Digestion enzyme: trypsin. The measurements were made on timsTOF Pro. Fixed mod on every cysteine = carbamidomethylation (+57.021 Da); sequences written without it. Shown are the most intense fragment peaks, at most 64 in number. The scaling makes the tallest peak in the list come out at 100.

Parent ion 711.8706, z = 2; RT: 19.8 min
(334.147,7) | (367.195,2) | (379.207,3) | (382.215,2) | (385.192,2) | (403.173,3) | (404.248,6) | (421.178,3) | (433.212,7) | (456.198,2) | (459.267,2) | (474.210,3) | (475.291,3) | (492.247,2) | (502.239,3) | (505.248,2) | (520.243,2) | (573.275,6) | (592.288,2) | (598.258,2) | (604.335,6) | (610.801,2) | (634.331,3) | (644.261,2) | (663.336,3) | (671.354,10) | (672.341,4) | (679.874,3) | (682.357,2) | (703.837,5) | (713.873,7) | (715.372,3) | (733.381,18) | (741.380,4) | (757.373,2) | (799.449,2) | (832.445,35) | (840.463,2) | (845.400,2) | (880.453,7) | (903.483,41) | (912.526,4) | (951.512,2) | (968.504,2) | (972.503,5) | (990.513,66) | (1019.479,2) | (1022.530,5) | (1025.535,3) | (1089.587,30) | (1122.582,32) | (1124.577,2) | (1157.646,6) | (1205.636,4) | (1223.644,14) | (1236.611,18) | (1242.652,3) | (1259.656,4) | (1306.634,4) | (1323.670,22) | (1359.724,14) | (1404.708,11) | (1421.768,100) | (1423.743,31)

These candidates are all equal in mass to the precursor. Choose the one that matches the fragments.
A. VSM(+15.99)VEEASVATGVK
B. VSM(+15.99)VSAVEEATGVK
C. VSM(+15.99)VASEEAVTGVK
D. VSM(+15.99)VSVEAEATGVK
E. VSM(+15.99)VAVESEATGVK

Option B.

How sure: high, 90%
Fragment annotation: 404.248 is y4, 475.291 is y5, 604.335 is y6, 733.381 is y7, 367.195 is y7++, 832.445 is y8, 903.483 is y9, 990.513 is y10, 1089.587 is y11, 1236.611 is y12, 1323.670 is y13, 334.147 is b3, 433.212 is b4, 520.243 is b5, 1019.479 is b10, 715.372 is y7-H2O, 972.503 is y10-H2O, 1259.656 is y13-CH4SO, 1306.634 is y13-NH3, 502.239 is b5-H2O, 573.275 is b6-H2O, 672.341 is b7-H2O, 421.178 is internal-SM(+15.99)VS